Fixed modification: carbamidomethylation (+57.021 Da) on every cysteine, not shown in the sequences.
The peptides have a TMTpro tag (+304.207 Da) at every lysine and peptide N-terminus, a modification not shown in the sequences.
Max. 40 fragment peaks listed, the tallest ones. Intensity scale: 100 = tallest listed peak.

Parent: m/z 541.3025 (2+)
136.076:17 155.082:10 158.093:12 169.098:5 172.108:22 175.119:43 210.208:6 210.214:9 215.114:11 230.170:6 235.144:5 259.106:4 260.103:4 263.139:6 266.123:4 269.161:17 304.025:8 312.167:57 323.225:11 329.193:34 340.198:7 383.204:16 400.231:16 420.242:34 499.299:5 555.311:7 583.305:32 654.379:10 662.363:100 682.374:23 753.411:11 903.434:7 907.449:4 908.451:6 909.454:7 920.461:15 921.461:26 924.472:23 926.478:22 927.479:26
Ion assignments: 175.119 [y1]; 329.193 [y3]; 400.231 [y4]; 499.299 [y5]; 662.363 [y6]; 420.242 [b1]; 583.305 [b2]; 682.374 [b3]; 753.411 [b4]; 158.093 [y1-NH3]; 215.114 [y2-NH3]; 312.167 [y3-NH3]; 383.204 [y4-NH3]; 555.311 [a2]; 654.379 [a3]; 155.082 [int(PG)]; 169.098 [int(AP)]; 235.144 [int(YV-CO)]; 263.139 [int(YV)]; 136.076 [imm(Y)]
Match: DYVAPGR (almost certain)
Error: +1.5 ppm
Order taken from the database: P5-G6

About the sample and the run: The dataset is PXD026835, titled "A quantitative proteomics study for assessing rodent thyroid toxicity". The sample analysed here came from Rattus norvegicus. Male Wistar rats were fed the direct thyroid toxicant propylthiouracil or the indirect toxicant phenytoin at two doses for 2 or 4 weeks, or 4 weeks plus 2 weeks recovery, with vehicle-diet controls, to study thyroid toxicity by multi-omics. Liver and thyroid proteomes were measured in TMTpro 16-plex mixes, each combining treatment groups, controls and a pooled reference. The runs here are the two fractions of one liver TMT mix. Sample conditions: strain: Wistar (RjHan:WI), male; material: liver; fraction: 1. The proteins were cleaved with trypsin. MS instrument: Q Exactive HF | fragmentation: HCD.